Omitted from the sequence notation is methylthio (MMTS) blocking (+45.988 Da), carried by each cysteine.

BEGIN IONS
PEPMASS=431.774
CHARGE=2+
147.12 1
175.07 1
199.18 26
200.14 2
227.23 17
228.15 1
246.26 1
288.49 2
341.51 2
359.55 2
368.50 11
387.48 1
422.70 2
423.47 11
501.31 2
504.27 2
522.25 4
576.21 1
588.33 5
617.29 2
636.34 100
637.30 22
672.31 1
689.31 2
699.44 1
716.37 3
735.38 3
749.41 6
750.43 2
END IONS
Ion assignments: 147.12 (y1 +K); 522.25 (y4 +YIV); 636.34 (y5 +N); 749.41 (y6 +I); 227.23 (b2 +LI); 617.29 (b5 +NYI); 716.37 (b6 +V); 199.18 (a2); 422.70 (prec-H2O^2); 423.47 (prec-NH3^2); 637.30 (y5 13C); 750.43 (y6 13C)
Possible sequences: {"LINYIVK": "weak, 50%", "IINYIVK": "weak, 50%"}

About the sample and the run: Proteins were digested with trypsin. Instrument of acquisition: LTQ Orbitrap Velos. Fragment tolerance: 0.5 m/z.